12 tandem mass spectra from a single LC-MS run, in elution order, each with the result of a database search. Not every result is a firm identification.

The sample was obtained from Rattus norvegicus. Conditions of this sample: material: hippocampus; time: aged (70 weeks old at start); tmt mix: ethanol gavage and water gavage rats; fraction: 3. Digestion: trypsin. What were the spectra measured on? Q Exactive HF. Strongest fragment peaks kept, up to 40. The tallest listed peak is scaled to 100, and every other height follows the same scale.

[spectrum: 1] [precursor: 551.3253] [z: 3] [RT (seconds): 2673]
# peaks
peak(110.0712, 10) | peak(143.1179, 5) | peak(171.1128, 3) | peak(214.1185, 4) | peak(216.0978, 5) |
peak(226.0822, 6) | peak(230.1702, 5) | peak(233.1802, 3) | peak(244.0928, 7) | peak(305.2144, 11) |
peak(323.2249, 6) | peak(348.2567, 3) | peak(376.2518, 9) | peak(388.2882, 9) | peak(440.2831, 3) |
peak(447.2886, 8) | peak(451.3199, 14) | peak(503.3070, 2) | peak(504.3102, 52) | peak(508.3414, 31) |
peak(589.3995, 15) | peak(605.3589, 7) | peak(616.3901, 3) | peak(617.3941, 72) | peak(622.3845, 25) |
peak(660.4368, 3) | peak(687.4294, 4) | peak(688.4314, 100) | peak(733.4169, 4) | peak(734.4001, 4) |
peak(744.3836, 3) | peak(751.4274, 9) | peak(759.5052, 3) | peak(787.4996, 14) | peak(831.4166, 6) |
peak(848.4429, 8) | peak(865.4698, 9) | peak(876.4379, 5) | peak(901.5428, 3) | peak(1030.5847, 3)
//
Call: (tmtpro)-AAGIAVNENGK(tmtpro) [0.99]
Precursor error: -0.6 ppm; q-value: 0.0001; Organism: Rattus norvegicus; Precursor neutral mass: 1650.954 Da
Labelled peaks: 688.4314 is b5, 617.3941 is b4, 504.3102 is b3, 508.3414 is y2, 622.3845 is y3, 589.3995 is a4, 787.4996 is b6, 451.3199 is y1, 305.2144 is whole tag, 376.2518 is b1, 751.4274 is y4, 865.4698 is y5, 848.4429 is y5-NH3, 447.2886 is b2, 605.3589 is y3-NH3, 244.0928 is internal NE, 226.0822 is internal NE-H2O, 143.1179 is internal GI-CO, 216.0978 is internal NE-CO, 214.1185 is internal VN, 734.4001 is y4-NH3, 733.4169 is y4-H2O, 901.5428 is b7, 1030.5847 is b8, 660.4368 is a5, 348.2567 is a1, 759.5052 is a6, 171.1128 is internal GI

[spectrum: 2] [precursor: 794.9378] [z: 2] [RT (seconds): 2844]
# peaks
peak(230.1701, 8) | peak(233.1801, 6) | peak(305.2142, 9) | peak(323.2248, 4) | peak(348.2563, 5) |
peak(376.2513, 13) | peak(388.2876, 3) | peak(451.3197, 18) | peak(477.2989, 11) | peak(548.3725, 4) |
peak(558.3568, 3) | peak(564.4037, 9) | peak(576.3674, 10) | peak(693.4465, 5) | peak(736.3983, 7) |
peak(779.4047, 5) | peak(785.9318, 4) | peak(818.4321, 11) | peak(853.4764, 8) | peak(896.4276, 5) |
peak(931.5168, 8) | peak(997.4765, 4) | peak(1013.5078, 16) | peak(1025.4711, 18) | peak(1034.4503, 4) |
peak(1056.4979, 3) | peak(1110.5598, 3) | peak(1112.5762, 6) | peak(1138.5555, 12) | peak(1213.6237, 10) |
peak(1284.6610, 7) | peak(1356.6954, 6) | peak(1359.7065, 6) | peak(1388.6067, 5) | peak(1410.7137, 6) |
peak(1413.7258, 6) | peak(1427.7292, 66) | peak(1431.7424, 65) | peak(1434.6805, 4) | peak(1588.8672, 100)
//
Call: (tmtpro)-ATVC(cam)C(cam)ELK(tmtpro) [0.99]
Precursor error: +0.0 ppm; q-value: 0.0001; Organism: Rattus norvegicus; Precursor neutral mass: 1587.861 Da
Labelled peaks: 1588.8672 is precursor, 1025.4711 is b6, 451.3197 is y1, 1013.5078 is y5, 376.2513 is b1, 1138.5555 is b7, 477.2989 is b2, 1213.6237 is y7, 576.3674 is b3, 564.4037 is y2, 305.2142 is whole tag, 853.4764 is y4, 736.3983 is b4, 1112.5762 is y6, 896.4276 is b5, 348.2563 is a1, 693.4465 is y3, 785.9318 is precursor-H2O 2+, 997.4765 is a6, 548.3725 is a3, 1110.5598 is a7, 558.3568 is b3-H2O

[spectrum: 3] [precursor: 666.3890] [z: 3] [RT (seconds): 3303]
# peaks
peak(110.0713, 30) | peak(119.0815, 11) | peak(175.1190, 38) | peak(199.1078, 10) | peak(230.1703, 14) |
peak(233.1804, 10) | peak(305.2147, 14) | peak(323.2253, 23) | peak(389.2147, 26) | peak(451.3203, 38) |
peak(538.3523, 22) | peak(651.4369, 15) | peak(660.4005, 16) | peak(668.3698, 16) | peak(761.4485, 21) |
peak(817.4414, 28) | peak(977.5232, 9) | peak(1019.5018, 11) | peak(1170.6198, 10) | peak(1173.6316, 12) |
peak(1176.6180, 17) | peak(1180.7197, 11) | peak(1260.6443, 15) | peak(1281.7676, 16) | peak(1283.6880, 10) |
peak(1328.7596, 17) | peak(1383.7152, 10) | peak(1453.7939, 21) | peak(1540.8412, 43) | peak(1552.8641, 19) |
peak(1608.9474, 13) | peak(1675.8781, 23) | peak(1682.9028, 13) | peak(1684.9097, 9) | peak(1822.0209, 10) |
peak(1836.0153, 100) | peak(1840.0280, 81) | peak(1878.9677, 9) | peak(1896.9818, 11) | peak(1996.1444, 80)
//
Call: (tmtpro)-QGGITSEQAAVISK(tmtpro) [0.99]
Precursor error: +0.1 ppm; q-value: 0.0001; Precursor neutral mass: 1996.145 Da
Labelled peaks: 451.3203 is y1, 538.3523 is y2, 761.4485 is b5, 1176.6180 is b9, 660.4005 is b4, 651.4369 is y3, 305.2147 is whole tag, 977.5232 is b7

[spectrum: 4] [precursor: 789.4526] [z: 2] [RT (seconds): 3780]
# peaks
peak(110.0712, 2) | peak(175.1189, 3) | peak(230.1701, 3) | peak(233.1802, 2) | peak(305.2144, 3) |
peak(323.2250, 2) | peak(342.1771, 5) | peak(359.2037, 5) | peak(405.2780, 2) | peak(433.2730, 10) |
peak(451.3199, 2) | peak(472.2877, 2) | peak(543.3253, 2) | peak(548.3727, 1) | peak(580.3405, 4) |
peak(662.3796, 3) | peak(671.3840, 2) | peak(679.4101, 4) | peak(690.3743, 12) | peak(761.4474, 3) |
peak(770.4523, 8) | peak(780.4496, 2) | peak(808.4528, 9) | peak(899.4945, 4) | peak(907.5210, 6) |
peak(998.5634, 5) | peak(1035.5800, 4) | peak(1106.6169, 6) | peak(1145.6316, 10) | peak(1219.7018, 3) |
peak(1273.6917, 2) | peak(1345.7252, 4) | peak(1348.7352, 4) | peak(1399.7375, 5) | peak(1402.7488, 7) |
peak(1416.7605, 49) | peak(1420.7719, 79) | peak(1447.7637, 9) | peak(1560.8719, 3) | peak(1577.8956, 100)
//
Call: (tmtpro)-QFVEVQALPSR [0.99]
Precursor error: +0.5 ppm; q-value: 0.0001; Precursor neutral mass: 1576.891 Da
Labelled peaks: 1577.8956 is precursor, 1145.6316 is y10, 433.2730 is b1, 808.4528 is b4, 770.4523 is y7, 1106.6169 is b7, 907.5210 is b5, 342.1771 is y3-NH3, 359.2037 is y3, 998.5634 is y9, 899.4945 is y8, 679.4101 is b3, 1035.5800 is b6, 580.3405 is b2, 175.1189 is y1, 305.2144 is whole tag, 1219.7018 is b8, 662.3796 is b3-NH3, 780.4496 is precursor-H2O 2+, 671.3840 is y6, 405.2780 is a1, 472.2877 is y4, 543.3253 is y5

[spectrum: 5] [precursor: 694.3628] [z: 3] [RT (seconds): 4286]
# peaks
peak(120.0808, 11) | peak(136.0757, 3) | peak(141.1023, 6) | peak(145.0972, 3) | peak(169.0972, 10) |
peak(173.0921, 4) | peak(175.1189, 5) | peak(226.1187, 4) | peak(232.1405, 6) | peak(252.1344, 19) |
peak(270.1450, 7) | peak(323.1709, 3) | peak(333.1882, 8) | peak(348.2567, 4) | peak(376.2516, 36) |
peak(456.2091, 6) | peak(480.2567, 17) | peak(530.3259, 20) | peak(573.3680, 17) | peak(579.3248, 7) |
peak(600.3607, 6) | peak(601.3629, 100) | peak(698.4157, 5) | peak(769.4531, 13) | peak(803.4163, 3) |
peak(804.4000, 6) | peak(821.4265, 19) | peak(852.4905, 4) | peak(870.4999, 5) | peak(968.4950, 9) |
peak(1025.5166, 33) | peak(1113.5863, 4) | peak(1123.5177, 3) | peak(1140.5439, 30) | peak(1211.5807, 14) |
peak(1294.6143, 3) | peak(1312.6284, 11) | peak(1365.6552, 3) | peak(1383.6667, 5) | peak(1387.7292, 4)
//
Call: (tmtpro)-APGAPATADGFQNVFTGR [0.99]
Precursor error: +0.2 ppm; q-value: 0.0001; Precursor neutral mass: 2080.067 Da
Labelled peaks: 601.3629 is b4, 376.2516 is b1, 1025.5166 is y9, 1140.5439 is y10, 530.3259 is b3, 821.4265 is y7, 252.1344 is internal PAT-H2O, 480.2567 is y4, 573.3680 is a4, 1211.5807 is y11, 769.4531 is b6, 1312.6284 is y12, 120.0808 is immonium F, 169.0972 is internal AP, 968.4950 is y8, 333.1882 is y3, 270.1450 is internal PAT, 579.3248 is y5, 141.1023 is internal AP-CO, 804.4000 is y7-NH3, 232.1405 is y2, 456.2091 is internal PATAD, 698.4157 is b5, 175.1189 is y1, 1383.6667 is y13, 870.4999 is b7, 226.1187 is internal PGA, 348.2567 is a1, 852.4905 is b7-H2O, 173.0921 is internal AT, 1113.5863 is b10, 803.4163 is y7-H2O, 1294.6143 is y12-H2O, 1365.6552 is y13-H2O, 145.0972 is internal AT-CO, 1123.5177 is y10-NH3, 323.1709 is internal PGAP

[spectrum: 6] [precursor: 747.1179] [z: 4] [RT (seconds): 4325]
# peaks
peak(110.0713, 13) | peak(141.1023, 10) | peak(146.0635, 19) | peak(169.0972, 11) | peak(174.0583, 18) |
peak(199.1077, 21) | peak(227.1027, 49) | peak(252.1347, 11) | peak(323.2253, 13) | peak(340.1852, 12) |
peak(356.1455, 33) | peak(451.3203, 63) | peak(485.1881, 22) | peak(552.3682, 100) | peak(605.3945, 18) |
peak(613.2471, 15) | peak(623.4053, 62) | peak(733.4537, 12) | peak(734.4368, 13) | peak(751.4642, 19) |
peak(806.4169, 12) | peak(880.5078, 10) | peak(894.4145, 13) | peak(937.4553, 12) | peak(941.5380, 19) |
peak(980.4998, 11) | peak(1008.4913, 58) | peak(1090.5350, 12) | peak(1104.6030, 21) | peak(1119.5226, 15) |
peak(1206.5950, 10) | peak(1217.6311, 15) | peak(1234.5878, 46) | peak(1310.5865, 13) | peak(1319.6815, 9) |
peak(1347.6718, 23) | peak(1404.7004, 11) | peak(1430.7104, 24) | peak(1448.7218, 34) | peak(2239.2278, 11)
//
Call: (ac)-MEPATAPRPDMAPELTPEEEQATK(tmtpro) [0.90]
Precursor error: -0.2 ppm; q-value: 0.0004; Organism: Rattus norvegicus; Precursor neutral mass: 2984.442 Da
Labelled peaks: 552.3682 is y2, 451.3203 is y1, 623.4053 is y3, 227.1027 is internal EP, 356.1455 is internal PEE, 485.1881 is internal PEEE, 199.1077 is internal TP, 146.0635 is a1, 751.4642 is y4, 174.0583 is b1, 605.3945 is y3-H2O, 1217.6311 is y8-H2O, 613.2471 is internal PEEEQ, 1310.5865 is b12, 734.4368 is y4-NH3, 340.1852 is internal PEL, 733.4537 is y4-H2O, 169.0972 is internal PA, 880.5078 is y5, 141.1023 is internal PA-CO

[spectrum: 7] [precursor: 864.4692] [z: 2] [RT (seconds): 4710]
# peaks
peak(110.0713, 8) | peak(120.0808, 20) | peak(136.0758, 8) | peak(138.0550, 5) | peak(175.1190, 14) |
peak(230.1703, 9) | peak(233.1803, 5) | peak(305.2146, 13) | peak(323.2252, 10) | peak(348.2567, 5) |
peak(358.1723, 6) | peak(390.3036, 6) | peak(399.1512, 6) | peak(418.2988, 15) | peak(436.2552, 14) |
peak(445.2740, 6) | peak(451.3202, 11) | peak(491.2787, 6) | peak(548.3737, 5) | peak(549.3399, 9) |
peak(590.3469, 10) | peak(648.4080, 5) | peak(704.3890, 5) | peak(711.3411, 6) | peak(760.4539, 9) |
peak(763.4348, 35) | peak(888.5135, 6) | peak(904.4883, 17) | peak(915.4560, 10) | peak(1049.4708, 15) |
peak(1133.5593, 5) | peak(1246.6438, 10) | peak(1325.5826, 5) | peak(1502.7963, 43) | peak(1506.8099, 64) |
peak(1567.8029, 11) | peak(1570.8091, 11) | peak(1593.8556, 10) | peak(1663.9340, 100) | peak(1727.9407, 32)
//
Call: (tmtpro)-ILNDQLM(ox)YLER [0.90]
Precursor error: -0.6 ppm; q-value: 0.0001; Organism: Rattus norvegicus; Precursor neutral mass: 1726.924 Da
Labelled peaks: 1727.9407 is precursor, 904.4883 is y7-CH4SO, 418.2988 is b1, 175.1190 is y1, 305.2146 is whole tag, 1246.6438 is y10-CH4SO, 760.4539 is b4, 136.0758 is immonium Y, 390.3036 is a1, 888.5135 is b5, 1133.5593 is y9-CH4SO

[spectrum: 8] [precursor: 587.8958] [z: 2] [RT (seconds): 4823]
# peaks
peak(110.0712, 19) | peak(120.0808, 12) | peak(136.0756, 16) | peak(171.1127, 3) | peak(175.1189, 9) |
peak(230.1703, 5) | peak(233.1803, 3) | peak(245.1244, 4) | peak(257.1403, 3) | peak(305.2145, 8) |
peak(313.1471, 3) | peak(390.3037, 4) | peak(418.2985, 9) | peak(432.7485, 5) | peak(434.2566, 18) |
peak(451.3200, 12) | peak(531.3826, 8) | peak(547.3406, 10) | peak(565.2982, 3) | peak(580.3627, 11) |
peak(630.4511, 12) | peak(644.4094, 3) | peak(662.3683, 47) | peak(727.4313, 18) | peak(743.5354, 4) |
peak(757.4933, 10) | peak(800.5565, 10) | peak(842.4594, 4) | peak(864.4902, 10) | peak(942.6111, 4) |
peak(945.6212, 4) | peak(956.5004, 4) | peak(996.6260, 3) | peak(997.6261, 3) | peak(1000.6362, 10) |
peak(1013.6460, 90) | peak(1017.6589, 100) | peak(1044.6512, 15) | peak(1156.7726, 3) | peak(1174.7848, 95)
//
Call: (tmtpro)-ILVIGLSR [0.45]; (tmtpro)-LLVLGLSR [0.45]
Precursor neutral mass: 1173.777 Da
Labelled peaks, taking the likeliest candidate: 1174.7848 is precursor, 630.4511 is b3, 757.4933 is y7, 800.5565 is b5, 175.1189 is y1, 418.2985 is b1, 531.3826 is b2, 305.2145 is whole tag, 743.5354 is b4, 390.3037 is a1, 245.1244 is y2-NH3, 644.4094 is y6

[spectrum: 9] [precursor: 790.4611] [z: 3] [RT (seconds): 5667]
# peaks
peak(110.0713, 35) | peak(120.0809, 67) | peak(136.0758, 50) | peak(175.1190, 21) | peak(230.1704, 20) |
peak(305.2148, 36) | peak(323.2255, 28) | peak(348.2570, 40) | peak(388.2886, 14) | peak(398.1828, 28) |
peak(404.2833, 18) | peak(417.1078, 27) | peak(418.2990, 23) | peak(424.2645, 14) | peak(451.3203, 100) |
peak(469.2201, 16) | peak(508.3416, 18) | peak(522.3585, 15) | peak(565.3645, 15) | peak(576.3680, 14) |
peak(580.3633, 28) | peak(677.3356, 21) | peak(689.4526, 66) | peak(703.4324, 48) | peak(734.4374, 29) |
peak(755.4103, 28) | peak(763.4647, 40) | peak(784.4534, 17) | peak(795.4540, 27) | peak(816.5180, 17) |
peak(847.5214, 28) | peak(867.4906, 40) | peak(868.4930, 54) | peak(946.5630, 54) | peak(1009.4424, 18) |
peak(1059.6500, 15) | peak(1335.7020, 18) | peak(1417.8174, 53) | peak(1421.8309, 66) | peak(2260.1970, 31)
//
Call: (tmtpro)-STVAALLQNLYQPTGGK(tmtpro) [0.90]
Precursor error: +0.1 ppm; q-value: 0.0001; Precursor neutral mass: 2368.361 Da
Labelled peaks: 451.3203 is y1, 136.0758 is immonium Y, 763.4647 is y5, 305.2148 is whole tag, 734.4374 is b5, 847.5214 is b6, 508.3416 is y2, 784.4534 is precursor-H2O 3+, 565.3645 is y3

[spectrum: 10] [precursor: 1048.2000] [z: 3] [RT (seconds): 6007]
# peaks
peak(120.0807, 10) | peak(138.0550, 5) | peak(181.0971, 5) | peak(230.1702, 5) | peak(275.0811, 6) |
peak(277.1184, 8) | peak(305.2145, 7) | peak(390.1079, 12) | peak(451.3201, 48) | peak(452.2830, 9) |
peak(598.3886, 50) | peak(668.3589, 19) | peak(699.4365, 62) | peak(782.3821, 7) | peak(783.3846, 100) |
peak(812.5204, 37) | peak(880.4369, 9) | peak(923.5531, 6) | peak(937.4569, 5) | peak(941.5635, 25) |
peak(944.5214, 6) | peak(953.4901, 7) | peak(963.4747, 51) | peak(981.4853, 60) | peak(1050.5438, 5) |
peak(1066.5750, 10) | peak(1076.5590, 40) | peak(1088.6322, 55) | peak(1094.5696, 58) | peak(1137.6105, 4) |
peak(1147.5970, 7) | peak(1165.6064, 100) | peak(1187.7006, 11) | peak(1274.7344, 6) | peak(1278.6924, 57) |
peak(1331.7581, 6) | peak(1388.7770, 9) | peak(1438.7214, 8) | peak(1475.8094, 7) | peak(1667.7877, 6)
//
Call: (tmtpro)-FTDDPTLAIC(cam)NDSGGSVFELTFK(tmtpro) [0.99]
Precursor error: -1.4 ppm; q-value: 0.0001; Precursor neutral mass: 3141.578 Da
Labelled peaks: 1165.6064 is b8, 783.3846 is b4, 699.4365 is y3, 981.4853 is b6, 1094.5696 is b7, 1278.6924 is b9, 1088.6322 is y6, 963.4747 is b6-H2O, 598.3886 is y2, 451.3201 is y1, 1076.5590 is b7-H2O, 812.5204 is y4, 941.5635 is y5, 668.3589 is b3, 390.1079 is internal C(cam)ND, 1187.7006 is y7, 1066.5750 is a7, 120.0807 is immonium F, 452.2830 is b1, 1388.7770 is y10, 880.4369 is b5, 1438.7214 is b10, 277.1184 is internal FE, 1147.5970 is b8-H2O, 1475.8094 is y11, 305.2145 is whole tag, 953.4901 is a6, 1274.7344 is y8, 1331.7581 is y9, 923.5531 is y5-H2O, 275.0811 is internal C(cam)N, 1667.7877 is b12, 1137.6105 is a8

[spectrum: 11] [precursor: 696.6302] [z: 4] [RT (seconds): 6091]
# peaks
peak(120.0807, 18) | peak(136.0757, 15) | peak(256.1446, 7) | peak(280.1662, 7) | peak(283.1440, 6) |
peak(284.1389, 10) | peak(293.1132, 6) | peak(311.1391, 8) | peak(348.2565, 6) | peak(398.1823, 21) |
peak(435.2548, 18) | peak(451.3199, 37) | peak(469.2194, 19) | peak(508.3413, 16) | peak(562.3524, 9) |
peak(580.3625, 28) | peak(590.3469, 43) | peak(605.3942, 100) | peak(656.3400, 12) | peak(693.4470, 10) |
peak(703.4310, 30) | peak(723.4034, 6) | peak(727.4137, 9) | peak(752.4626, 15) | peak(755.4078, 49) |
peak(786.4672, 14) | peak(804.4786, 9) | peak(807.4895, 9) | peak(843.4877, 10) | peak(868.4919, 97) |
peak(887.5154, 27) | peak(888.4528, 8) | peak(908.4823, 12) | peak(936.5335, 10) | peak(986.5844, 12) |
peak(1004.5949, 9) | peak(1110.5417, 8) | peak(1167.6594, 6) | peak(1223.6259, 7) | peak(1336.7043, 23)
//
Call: (tmtpro)-DGLITTVYFYELQENLEK(tmtpro) [0.99]
Precursor error: -0.3 ppm; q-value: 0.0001; Precursor neutral mass: 2782.492 Da
Labelled peaks: 590.3469 is b3, 451.3199 is y1, 703.4310 is b4, 580.3625 is y2, 887.5154 is b6-H2O, 120.0807 is immonium F, 136.0757 is immonium Y, 786.4672 is b5-H2O, 986.5844 is b7-H2O, 936.5335 is y5, 693.4470 is y3, 804.4786 is b5, 562.3524 is a3, 807.4895 is y4, 1004.5949 is b7, 1167.6594 is b8
Apparently also in the isolation window: (tmtpro)-MYGVLPWNAFPGK(tmtpro)/3 at m/z 696.72, with 508.3413 is y2, 605.3942 is y3, 656.3400 is b3, 752.4626 is y4, 755.4078 is b4, 868.4919 is b5, 1336.7043 is b9

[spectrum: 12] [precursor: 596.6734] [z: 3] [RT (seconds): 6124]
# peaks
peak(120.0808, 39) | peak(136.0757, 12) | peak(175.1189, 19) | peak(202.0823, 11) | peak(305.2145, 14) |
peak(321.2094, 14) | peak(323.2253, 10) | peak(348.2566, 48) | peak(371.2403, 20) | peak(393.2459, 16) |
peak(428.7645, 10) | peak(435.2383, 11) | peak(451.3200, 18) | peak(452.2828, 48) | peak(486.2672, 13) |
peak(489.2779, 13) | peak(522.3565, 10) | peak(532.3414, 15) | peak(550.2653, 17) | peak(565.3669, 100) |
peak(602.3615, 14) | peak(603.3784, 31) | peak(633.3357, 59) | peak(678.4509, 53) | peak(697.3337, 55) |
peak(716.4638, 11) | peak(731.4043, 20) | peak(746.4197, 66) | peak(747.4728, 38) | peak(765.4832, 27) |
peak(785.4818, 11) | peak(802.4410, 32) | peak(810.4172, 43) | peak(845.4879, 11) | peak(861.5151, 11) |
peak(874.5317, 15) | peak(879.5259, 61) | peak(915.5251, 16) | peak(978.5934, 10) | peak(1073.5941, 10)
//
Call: (tmtpro)-FLLSNVLFDM(ox)LR [0.99]
Precursor error: +0.4 ppm; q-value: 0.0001; Precursor neutral mass: 1786.998 Da
Labelled peaks: 565.3669 is b2, 746.4197 is y6-CH4SO, 879.5259 is b5, 633.3357 is y5-CH4SO, 697.3337 is y5, 678.4509 is b3, 452.2828 is b1, 810.4172 is y6, 120.0808 is immonium F, 747.4728 is b4-H2O, 765.4832 is b4, 371.2403 is y3-CH4SO, 175.1189 is y1, 550.2653 is y4, 305.2145 is whole tag, 486.2672 is y4-CH4SO, 845.4879 is y7-CH4SO, 435.2383 is y3, 861.5151 is b5-H2O, 202.0823 is internal SN, 978.5934 is b6